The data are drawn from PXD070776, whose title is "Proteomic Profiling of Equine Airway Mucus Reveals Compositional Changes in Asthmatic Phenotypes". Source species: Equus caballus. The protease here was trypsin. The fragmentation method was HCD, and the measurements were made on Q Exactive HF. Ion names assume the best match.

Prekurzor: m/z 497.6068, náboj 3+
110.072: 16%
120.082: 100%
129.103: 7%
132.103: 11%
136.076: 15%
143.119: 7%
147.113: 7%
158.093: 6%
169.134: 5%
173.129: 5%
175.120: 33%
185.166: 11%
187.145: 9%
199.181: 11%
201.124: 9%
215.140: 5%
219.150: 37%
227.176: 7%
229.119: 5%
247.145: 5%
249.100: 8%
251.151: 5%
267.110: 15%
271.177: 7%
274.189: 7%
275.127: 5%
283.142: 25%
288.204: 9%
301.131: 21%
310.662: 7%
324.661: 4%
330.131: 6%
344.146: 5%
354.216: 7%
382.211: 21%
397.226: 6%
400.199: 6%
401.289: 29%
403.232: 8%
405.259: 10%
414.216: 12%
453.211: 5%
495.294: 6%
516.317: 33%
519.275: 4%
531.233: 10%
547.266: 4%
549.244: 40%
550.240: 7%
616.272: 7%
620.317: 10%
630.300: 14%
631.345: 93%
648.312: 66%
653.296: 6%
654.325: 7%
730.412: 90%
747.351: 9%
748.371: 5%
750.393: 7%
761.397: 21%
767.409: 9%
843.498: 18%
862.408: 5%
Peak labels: y1 +R 175.120 | y2 +L 288.204 | y3 +I 401.289 | y4 +D 516.317 | y5 +D 631.345 | y6 +V 730.412 | y7 +L 843.498 | b2 +EH 267.110 | b5 +PGQ 549.244 | b5^2 275.127 | b6 +V 648.312 | b6^2 324.661 | b7 +L 761.397 | y1-NH3 158.093 | y2-NH3 271.177 | b2-H2O 249.100 | b5-H2O 531.233 | b6-H2O 630.300 | a6 620.317 | int IL-CO 199.181 | int DI-CO 201.124 | int IL 227.176 | int DI 229.119 | int PGQ 283.142 | int VDD 330.131 | int DDI 344.146 | int PGQV 382.211 | int PGQVL 495.294 | immonium H 110.072
Proposed peptides:
  EHPGQVLVDDILR (99%)
Modified residues: none | Chemical formula: C65H107N19O21 | Precursor mass error: +6.5 ppm | Matched intensity: 61% | Backbone bonds with an ion: 9 of 12 | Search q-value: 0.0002 | Precursor neutral mass: 1489.799 Da | Order taken from the database: E1-H2, P3-Q5